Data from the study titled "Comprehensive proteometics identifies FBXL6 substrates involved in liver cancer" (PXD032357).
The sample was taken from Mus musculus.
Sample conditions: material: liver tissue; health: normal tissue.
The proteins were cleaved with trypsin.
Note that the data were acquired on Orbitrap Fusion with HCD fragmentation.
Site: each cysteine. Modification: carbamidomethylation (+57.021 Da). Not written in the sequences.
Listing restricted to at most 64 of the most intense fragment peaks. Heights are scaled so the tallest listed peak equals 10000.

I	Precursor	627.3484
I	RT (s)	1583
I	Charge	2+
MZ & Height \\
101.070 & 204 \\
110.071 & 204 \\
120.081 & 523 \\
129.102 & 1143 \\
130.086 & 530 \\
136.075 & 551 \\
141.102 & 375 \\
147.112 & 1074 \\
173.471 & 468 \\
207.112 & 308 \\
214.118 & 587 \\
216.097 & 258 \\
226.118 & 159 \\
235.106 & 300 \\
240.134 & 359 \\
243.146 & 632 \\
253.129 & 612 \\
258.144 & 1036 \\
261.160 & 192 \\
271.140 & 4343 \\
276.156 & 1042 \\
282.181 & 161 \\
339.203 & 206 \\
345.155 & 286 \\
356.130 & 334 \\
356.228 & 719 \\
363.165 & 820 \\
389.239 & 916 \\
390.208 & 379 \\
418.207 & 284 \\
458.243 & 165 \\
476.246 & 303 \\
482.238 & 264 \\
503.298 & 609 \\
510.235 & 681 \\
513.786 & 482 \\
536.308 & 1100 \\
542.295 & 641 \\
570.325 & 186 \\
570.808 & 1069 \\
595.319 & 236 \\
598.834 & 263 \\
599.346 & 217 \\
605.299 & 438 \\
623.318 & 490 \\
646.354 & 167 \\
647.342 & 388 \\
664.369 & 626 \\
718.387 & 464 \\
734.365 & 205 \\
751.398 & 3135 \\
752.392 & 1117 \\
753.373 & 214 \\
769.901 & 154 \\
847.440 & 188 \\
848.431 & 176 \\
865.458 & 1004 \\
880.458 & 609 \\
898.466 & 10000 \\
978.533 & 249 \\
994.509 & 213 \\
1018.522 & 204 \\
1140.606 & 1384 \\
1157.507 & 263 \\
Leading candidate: LK[+114.0429]FSQFLEK
Chance of being right: 0.99
Calculated mass: 1252.6816 Da
Taxon: Mus musculus
Observed mass: 1252.682 Da
Order not fixed by the main ion series: none
Identified fragments:
- 147.11: y(1)
- 276.16: y(2)
- 389.24: y(3)
- 536.31: y(4)
- 664.37: y(5)
- 751.40: y(6)
- 898.47: y(7)
- 1140.61: y(8)
- 570.81: y(8) 2+
- 356.23: b(2)
- 503.30: b(3)
- 718.39: b(5)
- 865.46: b(6)
- 978.53: b(7)
- 129.10: y(1)-H2O
- 130.09: y(1)-NH3
- 258.14: y(2)-H2O
- 646.35: y(5)-H2O
- 647.34: y(5)-NH3
- 734.37: y(6)-NH3
- 880.46: y(7)-H2O
- 339.20: b(2)-NH3
- 847.44: b(6)-H2O
- 848.43: b(6)-NH3
- 207.11: internal FS-CO
- 216.10: internal SQ
- 235.11: internal FS
- 261.16: internal FL
- 345.16: internal FSQ-H2O
- 363.17: internal FSQ
- 510.24: internal FSQF
- 101.07: imm(Q)
- 120.08: imm(F)